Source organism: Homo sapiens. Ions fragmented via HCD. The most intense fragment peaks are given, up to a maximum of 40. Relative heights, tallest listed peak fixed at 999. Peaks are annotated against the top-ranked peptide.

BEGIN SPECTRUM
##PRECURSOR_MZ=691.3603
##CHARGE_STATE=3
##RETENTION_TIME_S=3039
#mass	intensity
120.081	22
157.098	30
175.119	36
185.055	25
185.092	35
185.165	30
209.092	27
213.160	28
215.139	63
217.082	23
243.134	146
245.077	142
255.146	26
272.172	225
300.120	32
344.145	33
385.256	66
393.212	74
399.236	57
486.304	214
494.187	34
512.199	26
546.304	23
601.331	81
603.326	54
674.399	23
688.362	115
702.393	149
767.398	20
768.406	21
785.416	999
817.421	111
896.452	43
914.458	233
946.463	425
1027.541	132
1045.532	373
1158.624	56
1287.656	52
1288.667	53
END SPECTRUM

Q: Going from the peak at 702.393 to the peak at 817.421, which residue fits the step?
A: A residue mass of 115.027, that of aspartate (D), matches the observed gap of 115.028.

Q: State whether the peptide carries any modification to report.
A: No modifications to list.

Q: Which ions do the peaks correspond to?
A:
175.12,y1 +R
272.17,y2 +P
385.26,y3 +L
486.30,y4 +T
601.33,y5 +D
688.36,y6 +S
785.42,y7 +P
393.21,y7(2+)
914.46,y8 +E
1027.54,y9 +I
399.24,b3 +RIE
546.30,b4 +F
603.33,b5 +G
702.39,b6 +V
817.42,b7 +D
946.46,b8 +E
1045.53,b9 +V
1158.62,b10 +I
1287.66,b11 +E
255.15,y2-NH3
767.40,y7-H2O
896.45,y8-H2O
674.40,a6
157.10,internal-GV
185.09,internal-PS
185.17,internal-VI-CO
213.16,internal-VI
215.14,internal-TL
217.08,internal-DT
243.13,internal-IE
245.08,internal-DE
300.12,internal-PSD
344.15,internal-VDE
120.08,imm(F)
1288.67,b11 iso1

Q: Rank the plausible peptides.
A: RIEFGVDEVIEPSDTLPR (high)

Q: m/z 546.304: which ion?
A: The m/z 546.304 peak is b4, meaning the first 4 residues (RIEF), charge 1+.

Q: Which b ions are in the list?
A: b3, b4, b5, b6, b7, b8, b9, b10 and b11.